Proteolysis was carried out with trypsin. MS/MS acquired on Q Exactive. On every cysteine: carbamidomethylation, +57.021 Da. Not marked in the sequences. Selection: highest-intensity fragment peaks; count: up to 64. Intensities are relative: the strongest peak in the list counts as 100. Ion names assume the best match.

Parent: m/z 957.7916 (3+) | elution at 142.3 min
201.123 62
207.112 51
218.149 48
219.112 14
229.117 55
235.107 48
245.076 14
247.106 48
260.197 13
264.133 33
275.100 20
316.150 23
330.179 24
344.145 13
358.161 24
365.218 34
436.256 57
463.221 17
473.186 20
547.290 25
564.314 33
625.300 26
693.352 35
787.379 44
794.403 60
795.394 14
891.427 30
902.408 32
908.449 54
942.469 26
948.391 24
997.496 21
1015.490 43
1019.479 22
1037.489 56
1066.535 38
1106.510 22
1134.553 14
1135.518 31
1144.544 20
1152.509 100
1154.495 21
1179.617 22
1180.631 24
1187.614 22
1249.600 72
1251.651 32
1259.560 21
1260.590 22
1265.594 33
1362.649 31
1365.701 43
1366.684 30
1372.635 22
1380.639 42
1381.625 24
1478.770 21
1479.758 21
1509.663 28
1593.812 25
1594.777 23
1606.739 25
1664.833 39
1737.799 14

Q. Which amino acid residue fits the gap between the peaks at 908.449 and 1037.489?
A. Here the gap is 129.040, a match for glutamate (E) with its residue mass of 129.043.

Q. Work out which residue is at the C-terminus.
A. Lysine, symbol K.

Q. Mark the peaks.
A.
218.149 y2 +AK
365.218 y3 +F
436.256 y4 +A
564.314 y5 +Q
693.352 y6 +E
794.403 y7 +T
908.449 y8 +N
1037.489 y9 +E
1152.509 y10 +D
1265.594 y11 +L
1380.639 y12 +D
1509.663 y13 +E
1737.799 y15 +DI
1362.649 y24(2+)
235.107 b2 +FS
463.221 b4 +LD
1134.553 b10
1249.600 b11 +D
625.300 b11(2+)
1606.739 b14 +IED
201.123 y2-NH3
547.290 y5-NH3
891.427 y8-NH3
1019.479 y9-H2O
330.179 b3-H2O
207.112 a2
219.112 int AF
229.117 int LD
245.076 int ED
316.150 int SLD
344.145 int DLD
358.161 int DIE
473.186 int DIED

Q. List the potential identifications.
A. FSLDSDLDKLDIEDLDENTEQAFAK
Confidence: probable, 90%

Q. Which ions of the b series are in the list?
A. b2, b4, b10, b11 and b14.

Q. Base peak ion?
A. The peak at m/z 1152.509 belongs to y10, i.e. the last 10 residues (DENTEQAFAK), charge 1+.

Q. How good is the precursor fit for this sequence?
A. The theoretical m/z is 957.7855, which gives an error of +6.4 ppm.